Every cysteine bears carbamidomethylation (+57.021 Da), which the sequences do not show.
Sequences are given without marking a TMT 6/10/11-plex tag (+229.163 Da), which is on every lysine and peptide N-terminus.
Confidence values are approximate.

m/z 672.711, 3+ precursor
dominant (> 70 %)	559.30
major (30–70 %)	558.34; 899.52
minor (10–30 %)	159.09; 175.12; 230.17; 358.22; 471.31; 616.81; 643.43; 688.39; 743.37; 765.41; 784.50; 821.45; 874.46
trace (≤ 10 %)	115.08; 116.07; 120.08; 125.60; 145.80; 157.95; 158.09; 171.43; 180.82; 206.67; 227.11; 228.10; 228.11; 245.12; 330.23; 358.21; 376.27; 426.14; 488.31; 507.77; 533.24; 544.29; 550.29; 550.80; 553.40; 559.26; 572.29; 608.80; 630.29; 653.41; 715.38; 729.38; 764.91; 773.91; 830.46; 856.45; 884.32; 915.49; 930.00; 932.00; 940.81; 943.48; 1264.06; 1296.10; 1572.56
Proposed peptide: QLSLLDSRWEALLSR
Reliability: 99%
Modifications: only the fixed ones; Molecular formula: C87[13C]4H151N24[15N]O26; Intensity explained: 64%; Protein match: Dystonin (Dst, Q91ZU6); Residues: 5405-5419
Fragment matches: y1-NH3 at 158.09 | immonium W at 159.09 | y1 at 175.12 | cleaved tag at 230.17 | y2-NH3 at 245.12 | a1 at 330.23 | y3-NH3 at 358.21 | b1 at 358.22 | b2 at 471.31 | y4 at 488.31 | y9-H2O++ at 550.29 | y9-H2O++ M+1 at 550.80 | b3 at 558.34 | y9++ at 559.30 | y10++ at 616.81 | b4-H2O at 653.41 | y6 at 688.39 | b10++ at 729.38 | b11++ at 764.91 | b5 at 784.50 | b12++ at 821.45 | y7-H2O at 856.45 | y7 at 874.46 | b6 at 899.52

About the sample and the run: Sample source (organism): Mus musculus. Experimental condition: run type: fraction series; material: striatum; mixed conditions: vehicle + L-dopa and sitagliptin + L-dopa; fraction: fraction 01. Proteins were digested with trypsin. Acquisition: HCD on Orbitrap Exploris 240.